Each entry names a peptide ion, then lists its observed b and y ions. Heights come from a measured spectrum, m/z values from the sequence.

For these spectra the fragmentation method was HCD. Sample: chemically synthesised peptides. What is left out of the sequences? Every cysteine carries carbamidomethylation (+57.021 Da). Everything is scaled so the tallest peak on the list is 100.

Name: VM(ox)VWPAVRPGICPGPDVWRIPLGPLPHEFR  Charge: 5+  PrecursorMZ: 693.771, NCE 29
BEGIN PEAKS
175.119 = 4 (y(1))
226.119 = 1 (y(3)²⁺)
229.119 = 1 (y(5)³⁺)
247.111 = 100 (b(2))
294.648 = 3 (y(4)²⁺)
322.187 = 9 (y(2))
343.174 = 35 (y(5)²⁺)
346.180 = 72 (b(3))
448.243 = 6 (y(7)²⁺)
451.230 = 5 (y(3))
476.754 = 8 (y(8)²⁺)
532.259 = 20 (b(4))
572.995 = 5 (y(14)³⁺)
581.822 = 3 (y(10)²⁺)
588.289 = 7 (y(4))
629.312 = 1 (b(5))
643.688 = 12 (y(16)³⁺)
685.342 = 45 (y(5))
691.857 = 2 (b(12)²⁺)
695.046 = 25 (y(18)³⁺)
748.390 = 6 (y(19)³⁺)
798.426 = 3 (y(6))
809.454 = 5 (y(13)²⁺)
837.442 = 4 (y(22)³⁺)
838.448 = 3 (b(22)³⁺)
858.988 = 6 (y(14)²⁺)
889.476 = 2 (y(23)³⁺)
889.807 = 2 (b(24)³⁺)
895.478 = 3 (y(7))
916.502 = 4 (y(15)²⁺)
922.499 = 5 (y(24)³⁺)
946.178 = 10 (y(25)³⁺)
952.500 = 4 (y(8))
965.028 = 15 (y(16)²⁺)
978.529 = 66 (y(26)³⁺)
993.539 = 5 (y(17)²⁺)
1005.538 = 4 (b(27)³⁺)
1040.555 = 2 (y(27)³⁺)
1042.065 = 19 (y(18)²⁺)
1162.637 = 3 (y(10))
1255.660 = 1 (y(22)²⁺)
END PEAKS

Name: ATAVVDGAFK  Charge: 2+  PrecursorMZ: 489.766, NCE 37
BEGIN PEAKS
147.113 = 28 (y(1))
173.092 = 55 (b(2))
244.129 = 14 (b(3))
294.181 = 69 (y(2))
318.671 = 1 (y(6)²⁺)
343.198 = 3 (b(4))
365.218 = 13 (y(3))
368.205 = 1 (y(7)²⁺)
422.240 = 78 (y(4))
537.267 = 63 (y(5))
614.314 = 1 (b(7))
636.335 = 100 (y(6))
735.404 = 43 (y(7))
806.441 = 43 (y(8))
907.488 = 2 (y(9))
END PEAKS

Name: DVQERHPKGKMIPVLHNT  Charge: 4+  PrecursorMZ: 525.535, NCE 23
BEGIN PEAKS
120.066 = 4 (y(1))
215.103 = 1 (b(2))
234.108 = 4 (y(2))
340.690 = 62 (y(6)²⁺)
371.167 = 2 (y(3))
383.186 = 2 (b(6)²⁺)
397.232 = 1 (y(7)²⁺)
436.228 = 2 (b(11)³⁺)
445.592 = 5 (y(12)³⁺)
473.922 = 100 (b(12)³⁺)
484.251 = 5 (y(4))
495.759 = 18 (b(8)²⁺)
506.273 = 10 (b(13)³⁺)
539.296 = 10 (b(14)³⁺)
543.312 = 6 (y(14)³⁺)
583.320 = 3 (y(5))
588.318 = 3 (b(10)²⁺)
622.677 = 14 (b(16)³⁺)
629.012 = 2 (y(16)³⁺)
653.838 = 7 (b(11)²⁺)
660.691 = 6 (b(17)³⁺)
680.373 = 38 (y(6))
710.380 = 53 (b(12)²⁺)
765.364 = 4 (b(6))
END PEAKS

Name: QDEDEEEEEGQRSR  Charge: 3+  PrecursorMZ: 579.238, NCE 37
BEGIN PEAKS
175.119 = 21 (y(1))
244.093 = 9 (b(2))
262.151 = 23 (y(2))
302.170 = 34 (y(5)²⁺)
366.691 = 54 (y(6)²⁺)
431.212 = 54 (y(7)²⁺)
495.734 = 81 (y(8)²⁺)
560.255 = 97 (y(9)²⁺)
624.776 = 100 (y(10)²⁺)
682.290 = 86 (y(11)²⁺)
732.375 = 45 (y(6))
746.811 = 40 (y(12)²⁺)
804.324 = 43 (y(13)²⁺)
END PEAKS

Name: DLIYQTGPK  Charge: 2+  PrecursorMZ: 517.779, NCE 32
BEGIN PEAKS
147.113 = 11 (y(1))
229.118 = 48 (b(2))
244.166 = 10 (y(2))
301.187 = 15 (y(3))
342.202 = 6 (b(3))
347.182 = 2 (y(6)²⁺)
402.235 = 21 (y(4))
403.724 = 6 (y(7)²⁺)
530.293 = 21 (y(5))
693.357 = 100 (y(6))
806.441 = 64 (y(7))
END PEAKS

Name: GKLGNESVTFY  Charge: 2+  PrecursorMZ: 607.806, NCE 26
BEGIN PEAKS
182.081 = 93 (y(1))
186.124 = 16 (b(2))
299.208 = 3 (b(3))
329.150 = 85 (y(2))
430.197 = 11 (y(3))
443.735 = 8 (b(9)²⁺)
470.272 = 3 (b(5))
517.269 = 9 (b(10)²⁺)
599.315 = 14 (b(6))
616.298 = 2 (y(5))
686.347 = 6 (b(7))
785.415 = 41 (b(8))
886.463 = 100 (b(9))
1029.489 = 5 (y(9))
1033.531 = 82 (b(10))
END PEAKS

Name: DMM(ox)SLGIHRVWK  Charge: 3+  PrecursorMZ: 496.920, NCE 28
BEGIN PEAKS
147.113 = 8 (y(1))
247.075 = 11 (b(2))
333.192 = 3 (y(2))
363.214 = 3 (y(5)²⁺)
394.110 = 6 (b(3))
419.756 = 2 (y(6)²⁺)
432.261 = 1 (y(3))
448.267 = 15 (y(7)²⁺)
504.809 = 9 (y(8)²⁺)
548.325 = 58 (y(9)²⁺)
588.362 = 4 (y(4))
621.842 = 100 (y(10)²⁺)
687.363 = 4 (y(11)²⁺)
725.421 = 3 (y(5))
895.526 = 4 (y(7))
END PEAKS